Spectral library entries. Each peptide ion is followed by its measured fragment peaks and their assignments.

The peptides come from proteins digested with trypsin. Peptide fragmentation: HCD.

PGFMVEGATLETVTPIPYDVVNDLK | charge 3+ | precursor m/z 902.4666
1373.723  2175;
1272.688  4980 <y11>;
1233.590  1210 <b12>;
1227.631  804;
1226.625  743;
1215.578  2257 <b12-H2O>;
1132.537  1719 <b11>;
1066.052  929;
1062.551  9999 <y9>;
1045.526  819 <y9-NH3>;
1009.517  1254;
1003.516  1393;
1002.538  840;
985.487  969 <b10-H2O>;
966.487  1415;
965.498  1092 <y8>;
931.469  914;
904.423  2120;
890.423  2510;
889.455  1272;
872.402  2135 <b9-H2O>;
818.419  770;
803.356  1461;
802.433  1723 <y7>;
789.362  1814 <b8>;
730.352  865;
687.404  1316 <y6>;
661.304  2256 <b6>;
588.337  1404 <y5>;
574.291  1023 <internal-PYDVV>;
532.268  3108;
531.779  2472 <y9²⁺>;
504.268  726;
489.270  1424 <y4>;
478.306  803;
475.221  1634 <internal-PYDV>;
458.225  859;
440.214  697;
433.193  1731 <b4>;
405.200  773 <a4>;
376.151  1808 <internal-PYD>;
365.220  700;
344.184  856 <internal-TLE>;
326.172  948 <internal-TLE-H2O>;
302.147  1280;
260.198  1084 <y2>;
233.130  1142;
231.097  862 <internal-ET>;
228.135  1355;
215.140  727 <internal-TL>;
213.087  846 <internal-ET-H2O>;
211.145  1659 <internal-PI>;
201.124  1263 <internal-TV>;
183.150  4604 <internal-PI-CO>;
183.116  688;
175.120  980;
173.129  961 <internal-TV-CO>;
171.113  693;
155.082  1294 <b2>;
147.113  790 <y1>;
136.076  1256 <Imm-Y>;
129.103  1291 <y1-H2O>;
120.081  3337 <Imm-F>;
110.072  1041
Estimated confidence: near certain